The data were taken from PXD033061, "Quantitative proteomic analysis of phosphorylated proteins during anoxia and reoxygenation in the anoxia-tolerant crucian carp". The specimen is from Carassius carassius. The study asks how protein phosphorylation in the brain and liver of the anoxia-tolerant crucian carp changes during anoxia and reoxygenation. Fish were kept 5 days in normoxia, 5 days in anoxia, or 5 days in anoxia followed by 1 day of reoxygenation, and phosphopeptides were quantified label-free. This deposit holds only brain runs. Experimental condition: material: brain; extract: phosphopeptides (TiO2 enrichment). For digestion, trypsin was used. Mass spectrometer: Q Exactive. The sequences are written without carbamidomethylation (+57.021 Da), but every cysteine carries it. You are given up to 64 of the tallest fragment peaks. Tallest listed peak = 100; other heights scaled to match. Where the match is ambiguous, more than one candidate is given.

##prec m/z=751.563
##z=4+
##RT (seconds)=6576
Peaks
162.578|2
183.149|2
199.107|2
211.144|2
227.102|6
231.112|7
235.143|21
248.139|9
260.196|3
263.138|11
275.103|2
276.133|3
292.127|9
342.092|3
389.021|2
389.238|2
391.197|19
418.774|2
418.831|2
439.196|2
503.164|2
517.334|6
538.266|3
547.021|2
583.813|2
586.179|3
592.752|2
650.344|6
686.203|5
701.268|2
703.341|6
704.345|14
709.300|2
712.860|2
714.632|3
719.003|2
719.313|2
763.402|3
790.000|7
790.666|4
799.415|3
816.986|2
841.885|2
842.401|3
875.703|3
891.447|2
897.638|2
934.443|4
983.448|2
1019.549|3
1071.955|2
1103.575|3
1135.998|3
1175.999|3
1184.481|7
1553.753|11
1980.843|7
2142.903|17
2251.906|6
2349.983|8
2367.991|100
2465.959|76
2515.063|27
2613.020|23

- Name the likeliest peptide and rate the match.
  VYQFPECDS(ph)DEEEEFKQMDKELK (confident)

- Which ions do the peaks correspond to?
  2367.991 = y19-H3PO4; 2465.959 = y19; 2515.063 = y20-H3PO4; 2613.020 = y20; 235.143 = a2; 391.197 = b3; 704.345 = y11-NH3²⁺; 1553.753 = y12; 263.138 = b2; 292.127 = internal YQ; 248.139 = internal QF-CO; 1184.481 = y19-H3PO4²⁺; 227.102 = internal PE; 517.334 = y4; 763.402 = y6; 1019.549 = y8; 260.196 = y2; 538.266 = b4; 276.133 = internal QF; 712.860 = y11²⁺; 583.813 = y9²⁺; 841.885 = y13²⁺; 891.447 = y7; 439.196 = internal YQF; 199.107 = internal PE-CO; 389.238 = y3; 503.164 = internal DEEE